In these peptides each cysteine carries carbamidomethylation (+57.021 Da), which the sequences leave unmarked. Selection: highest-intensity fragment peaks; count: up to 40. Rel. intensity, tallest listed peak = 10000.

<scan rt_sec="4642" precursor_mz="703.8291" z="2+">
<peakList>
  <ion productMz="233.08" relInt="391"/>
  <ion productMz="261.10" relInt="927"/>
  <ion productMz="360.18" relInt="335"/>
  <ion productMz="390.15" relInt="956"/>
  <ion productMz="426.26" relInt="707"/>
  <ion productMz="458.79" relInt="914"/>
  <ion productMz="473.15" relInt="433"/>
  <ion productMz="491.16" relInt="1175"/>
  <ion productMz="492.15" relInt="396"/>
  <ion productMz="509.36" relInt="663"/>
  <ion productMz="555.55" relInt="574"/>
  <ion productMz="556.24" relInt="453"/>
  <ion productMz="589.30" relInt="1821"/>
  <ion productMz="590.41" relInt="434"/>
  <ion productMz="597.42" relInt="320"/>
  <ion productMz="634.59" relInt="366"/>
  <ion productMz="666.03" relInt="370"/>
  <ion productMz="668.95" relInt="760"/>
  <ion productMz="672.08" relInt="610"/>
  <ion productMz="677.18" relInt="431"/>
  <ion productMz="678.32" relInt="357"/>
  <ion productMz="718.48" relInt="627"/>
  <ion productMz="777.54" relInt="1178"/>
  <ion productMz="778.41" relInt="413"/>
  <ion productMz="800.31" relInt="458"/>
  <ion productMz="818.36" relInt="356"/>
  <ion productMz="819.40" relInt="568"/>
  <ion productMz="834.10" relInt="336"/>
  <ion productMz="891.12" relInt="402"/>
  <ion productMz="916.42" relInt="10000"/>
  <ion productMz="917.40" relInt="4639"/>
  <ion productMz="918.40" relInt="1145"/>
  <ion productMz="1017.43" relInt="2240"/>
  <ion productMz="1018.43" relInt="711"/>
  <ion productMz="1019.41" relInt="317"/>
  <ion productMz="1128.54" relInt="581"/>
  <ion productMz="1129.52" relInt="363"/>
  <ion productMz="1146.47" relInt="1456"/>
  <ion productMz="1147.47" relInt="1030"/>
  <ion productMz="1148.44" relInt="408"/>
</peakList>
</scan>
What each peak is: 426.26: y3+ | 589.30: y4+ | 718.48: y5+ | 819.40: y6+ | 916.42: y7+ | 458.79: y7++ | 1017.43: y8+ | 509.36: y8++ | 1146.47: y9+ | 261.10: b2+ | 390.15: b3+ | 491.16: b4+ | 818.36: b7+ | 1128.54: y9-H2O+ | 473.15: b4-H2O+ | 800.31: b7-H2O+ | 233.08: a2+ | 492.15: b4+ M+1 | 590.41: y4+ M+1 | 917.40: y7+ M+1 | 1018.43: y8+ M+1 | 1147.47: y9+ M+1
Likeliest peptide: MEETPTEYLQR[Label:13C(6)15N(4)]
Probability: 0.99
Close rivals: none
PTMs: a heavy SILAC label on R11 | Error: +1.0 ppm | Matched intensity: 78% | Bond coverage: 7 of 10 | Protein match: ATP-binding cassette sub-family F member 1 (ABCF1, Q8NE71) | Protein positions: 703-713 | Taxon: Homo sapiens | Observed mass: 1405.644 Da | Stretches of unproven order: M1-E2, L9-R11

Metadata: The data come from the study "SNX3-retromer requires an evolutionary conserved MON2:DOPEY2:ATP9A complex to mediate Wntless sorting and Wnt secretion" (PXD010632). Sample source (organism): Homo sapiens. Sample details: strain: RPE-1; material: cell lysate; extract: GFP nanotrap immunoprecipitation; silac channels: GFP (light), GFP-SNX3 (medium), GFP-SNX12 (heavy). enzyme=trypsin. The peptide ions were fragmented by CID; the mass spectrometer was LTQ Orbitrap Velos. The fragment scans are low resolution (about ±0.5 m/z).